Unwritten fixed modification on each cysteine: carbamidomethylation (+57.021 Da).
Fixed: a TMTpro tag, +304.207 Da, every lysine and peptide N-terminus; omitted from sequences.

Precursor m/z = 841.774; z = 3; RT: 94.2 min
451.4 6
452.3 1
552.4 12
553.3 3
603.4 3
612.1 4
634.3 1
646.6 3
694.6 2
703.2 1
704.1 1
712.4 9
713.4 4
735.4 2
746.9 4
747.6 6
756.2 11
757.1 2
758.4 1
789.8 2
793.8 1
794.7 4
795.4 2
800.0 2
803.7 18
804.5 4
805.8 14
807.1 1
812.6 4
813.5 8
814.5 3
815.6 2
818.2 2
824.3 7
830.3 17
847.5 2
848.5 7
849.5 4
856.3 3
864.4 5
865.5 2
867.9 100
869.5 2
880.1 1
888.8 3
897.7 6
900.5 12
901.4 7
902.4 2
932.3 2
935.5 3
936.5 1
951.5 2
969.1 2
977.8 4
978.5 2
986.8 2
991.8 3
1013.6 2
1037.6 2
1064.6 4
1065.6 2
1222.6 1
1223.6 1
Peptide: LSETISEGTSNSLSTCTK
Confidence: very high, 99%
Other candidates: none found
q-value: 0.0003; Organism: Homo sapiens; Stretches of unproven order: L1-I5, G8-T9, S10-S12
Ions assigned:
ion	m/z
y1	451.4
y1 13C	452.3
y2	552.4
y2 13C	553.3
y3	712.4
y3 13C	713.4
b12-H2O^2	746.9
b12^2	756.2
b13-H2O^2	803.7
y4	813.5
y4 13C	814.5
b5	848.5
b5 13C	849.5
y5	900.5
y5 13C	901.4
b6	935.5
b6 13C	936.5
y6	1013.6
b7	1064.6
b7 13C	1065.6
b9	1222.6

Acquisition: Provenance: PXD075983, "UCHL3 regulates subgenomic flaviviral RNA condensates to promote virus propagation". This one is from Homo sapiens. Sample details: strain: HEK293; material: streptavidin pulldown of cell lysate; extract: biotinylated proteins (BASU proximity labelling, streptavidin enrichment); mixed conditions: ZIKV sfRNA-BoxB or control RNA motif, Zika virus or mock infection. Proteins were subjected to digestion with trypsin. Tandem mass spectra were obtained on Q Exactive HF by means of CID fragmentation. Fragments were measured at unit resolution, so match them within 0.5 m/z.